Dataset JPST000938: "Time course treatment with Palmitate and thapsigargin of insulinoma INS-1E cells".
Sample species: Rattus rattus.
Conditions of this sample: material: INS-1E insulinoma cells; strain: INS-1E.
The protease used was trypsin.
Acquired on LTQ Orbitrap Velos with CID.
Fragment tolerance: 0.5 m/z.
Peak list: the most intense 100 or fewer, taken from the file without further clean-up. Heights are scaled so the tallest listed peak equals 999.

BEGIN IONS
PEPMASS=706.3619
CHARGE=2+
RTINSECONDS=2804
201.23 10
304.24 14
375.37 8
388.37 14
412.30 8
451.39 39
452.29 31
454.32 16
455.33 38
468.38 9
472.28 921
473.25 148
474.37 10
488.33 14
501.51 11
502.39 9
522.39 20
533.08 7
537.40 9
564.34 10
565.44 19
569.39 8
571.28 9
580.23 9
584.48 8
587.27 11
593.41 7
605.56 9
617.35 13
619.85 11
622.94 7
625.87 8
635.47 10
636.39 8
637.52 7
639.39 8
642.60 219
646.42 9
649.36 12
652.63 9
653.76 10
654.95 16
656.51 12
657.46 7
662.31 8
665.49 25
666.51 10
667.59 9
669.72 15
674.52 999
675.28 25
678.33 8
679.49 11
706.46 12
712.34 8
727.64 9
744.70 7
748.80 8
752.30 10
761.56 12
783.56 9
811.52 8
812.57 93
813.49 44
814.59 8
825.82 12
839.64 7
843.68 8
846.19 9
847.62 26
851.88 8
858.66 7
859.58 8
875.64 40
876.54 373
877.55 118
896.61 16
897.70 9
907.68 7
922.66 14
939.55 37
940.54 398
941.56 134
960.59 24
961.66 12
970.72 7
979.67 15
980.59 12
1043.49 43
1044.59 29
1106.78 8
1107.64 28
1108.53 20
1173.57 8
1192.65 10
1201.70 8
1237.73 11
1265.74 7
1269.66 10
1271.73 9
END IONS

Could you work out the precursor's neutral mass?
With 1.00728 as the proton mass, (m/z − 1.00728) × 2 = 1410.709 Da.

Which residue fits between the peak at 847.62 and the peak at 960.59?
It works out to 112.97, which fits leucine or isoleucine (L/I) (residue mass 113.08).

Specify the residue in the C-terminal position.
Arginine, written R.

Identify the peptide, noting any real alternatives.
[iTRAQ8plex]-M[Oxidation]LM[Oxidation]LDPAER
Conf.: almost certain, 99%
Also possible: none in contention

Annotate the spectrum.
452.29 (b1); 455.33 (y4-NH3); 472.28 (y4); 473.25 (y4 isotope); 847.62 (y7); 940.54 (b5); 941.56 (b5 isotope); 960.59 (y8); 961.66 (y8 isotope)

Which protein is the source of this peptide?
Peripheral plasma membrane protein CASK (Cask, Q62915, Rattus norvegicus), residues 256 to 264.

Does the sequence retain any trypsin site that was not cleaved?
Count: 0.

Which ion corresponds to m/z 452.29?
m/z 452.29 is identified as b1, representing the first residue (M), charge 1+.